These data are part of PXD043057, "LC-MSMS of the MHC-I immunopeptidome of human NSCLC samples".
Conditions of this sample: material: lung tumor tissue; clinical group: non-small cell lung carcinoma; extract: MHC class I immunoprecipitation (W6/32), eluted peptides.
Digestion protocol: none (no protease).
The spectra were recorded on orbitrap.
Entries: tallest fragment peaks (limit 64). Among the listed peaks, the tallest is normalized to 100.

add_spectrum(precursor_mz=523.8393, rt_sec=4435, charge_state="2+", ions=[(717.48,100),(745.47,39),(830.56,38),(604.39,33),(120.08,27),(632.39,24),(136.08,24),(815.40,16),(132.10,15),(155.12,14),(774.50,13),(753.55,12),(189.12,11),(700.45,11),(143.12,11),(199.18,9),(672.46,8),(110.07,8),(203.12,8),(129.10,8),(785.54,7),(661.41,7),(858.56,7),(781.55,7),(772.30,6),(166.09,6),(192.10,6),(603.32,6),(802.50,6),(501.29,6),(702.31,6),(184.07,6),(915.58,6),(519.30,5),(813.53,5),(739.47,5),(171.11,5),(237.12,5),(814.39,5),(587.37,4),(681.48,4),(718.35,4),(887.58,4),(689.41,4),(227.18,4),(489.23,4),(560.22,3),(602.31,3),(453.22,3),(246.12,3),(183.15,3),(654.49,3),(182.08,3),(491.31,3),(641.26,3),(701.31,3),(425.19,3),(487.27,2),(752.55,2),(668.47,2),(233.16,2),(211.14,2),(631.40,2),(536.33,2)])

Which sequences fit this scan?
SRKFLLLGL, probability 99%

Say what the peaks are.
717.48 a6+
745.47 b6+
830.56 a7+
604.39 a5+
120.08 F immonium
632.39 b5+
132.10 y1+
189.12 y2+
858.56 b7+
501.29 b4-H2O+
915.58 b8+
519.30 b4+
171.11 y2-H2O+
887.58 a8+
491.31 a4+

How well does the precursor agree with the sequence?
m/z calculated: 523.8397. Resulting error: -0.7 ppm.

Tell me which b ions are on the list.
b4, b5, b6, b7 and b8.